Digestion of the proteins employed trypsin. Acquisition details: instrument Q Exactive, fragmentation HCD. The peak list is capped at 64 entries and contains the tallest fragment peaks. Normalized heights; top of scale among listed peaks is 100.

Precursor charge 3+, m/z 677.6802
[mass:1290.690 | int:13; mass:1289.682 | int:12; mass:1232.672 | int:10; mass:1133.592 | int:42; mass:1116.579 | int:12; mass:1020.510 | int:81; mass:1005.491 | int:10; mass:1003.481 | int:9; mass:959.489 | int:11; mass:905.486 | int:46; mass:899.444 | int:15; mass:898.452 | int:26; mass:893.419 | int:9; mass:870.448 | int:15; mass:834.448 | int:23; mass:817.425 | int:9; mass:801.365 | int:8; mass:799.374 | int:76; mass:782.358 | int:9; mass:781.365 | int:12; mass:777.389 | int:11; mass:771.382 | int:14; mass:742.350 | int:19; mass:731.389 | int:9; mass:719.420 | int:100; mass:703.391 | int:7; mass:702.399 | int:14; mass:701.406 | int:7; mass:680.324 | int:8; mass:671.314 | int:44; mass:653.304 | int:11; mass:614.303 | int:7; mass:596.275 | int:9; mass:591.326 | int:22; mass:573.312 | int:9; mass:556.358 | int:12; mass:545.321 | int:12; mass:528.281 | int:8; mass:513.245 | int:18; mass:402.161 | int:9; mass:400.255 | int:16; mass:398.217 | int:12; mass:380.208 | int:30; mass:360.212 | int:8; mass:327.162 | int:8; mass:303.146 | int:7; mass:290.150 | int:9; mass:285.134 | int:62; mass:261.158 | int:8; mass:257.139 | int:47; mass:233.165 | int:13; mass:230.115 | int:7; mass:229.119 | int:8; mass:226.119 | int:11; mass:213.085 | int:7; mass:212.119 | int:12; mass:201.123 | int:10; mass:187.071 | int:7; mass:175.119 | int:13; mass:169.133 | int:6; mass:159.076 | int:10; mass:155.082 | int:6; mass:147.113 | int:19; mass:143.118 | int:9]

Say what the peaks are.
147.11 -> y1 | 155.08 -> int. GP | 159.08 -> int. TG | 187.07 -> int. DA | 201.12 -> int. ID-CO | 229.12 -> int. ID | 230.12 -> int. TGA | 233.17 -> int. FI-CO | 257.14 -> a2 | 261.16 -> int. FI | 285.13 -> b2 | 360.21 -> y6++ | 380.21 -> b3-H2O | 398.22 -> b3 | 400.26 -> y4 | 513.25 -> b4 | 556.36 -> y5 | 596.28 -> b5-H2O | 653.30 -> b6-H2O | 671.31 -> b6 | 702.40 -> y6-NH3 | 719.42 -> y6 | 742.35 -> b7 | 771.38 -> a8 | 781.37 -> b8-H2O | 799.37 -> b8 | 834.45 -> y7 | 870.45 -> a9 | 893.42 -> b17++ | 898.45 -> b9 | 905.49 -> y8 | 1003.48 -> y9-NH3 | 1020.51 -> y9 | 1116.58 -> y10-NH3 | 1133.59 -> y10 | 1232.67 -> y11 | 1289.68 -> y12 | 1290.69 -> y12 13C

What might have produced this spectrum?
HFIDTGAGVIDADYRGPVK
Posterior probability: 0.99
Close rivals: none

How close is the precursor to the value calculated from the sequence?
The calculated m/z equals 677.6813; accordingly, the error equals -1.7 ppm.